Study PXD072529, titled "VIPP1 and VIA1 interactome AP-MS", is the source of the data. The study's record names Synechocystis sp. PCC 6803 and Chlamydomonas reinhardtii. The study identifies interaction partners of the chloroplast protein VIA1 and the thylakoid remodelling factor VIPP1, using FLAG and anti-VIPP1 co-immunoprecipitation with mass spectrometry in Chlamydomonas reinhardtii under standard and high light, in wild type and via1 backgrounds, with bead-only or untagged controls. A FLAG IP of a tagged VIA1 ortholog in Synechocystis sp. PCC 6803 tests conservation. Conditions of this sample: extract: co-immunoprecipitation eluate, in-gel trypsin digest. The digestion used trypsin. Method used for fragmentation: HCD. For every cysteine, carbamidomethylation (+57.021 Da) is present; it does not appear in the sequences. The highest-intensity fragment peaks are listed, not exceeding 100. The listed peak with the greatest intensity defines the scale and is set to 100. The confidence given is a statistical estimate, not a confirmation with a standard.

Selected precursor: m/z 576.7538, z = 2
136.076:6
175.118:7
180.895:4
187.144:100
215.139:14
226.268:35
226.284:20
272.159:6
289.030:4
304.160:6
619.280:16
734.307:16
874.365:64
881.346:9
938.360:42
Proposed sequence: TLGM(ox)DWEER (confident, 99%)
PTMs: oxidation on M4
Chemical formula: C48H73N13O18S
Calculated mass: 1151.4917 Da
Bond coverage: 6 of 8
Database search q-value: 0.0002
Order taken from the database: T1-L2, W6-E7
Marked peaks:
y1	175.118
a2	187.144
b2	215.139
b3	272.159
y2	304.160
y4	619.280
y5	734.307
y7-CH4SO	874.365
y6	881.346
y7	938.360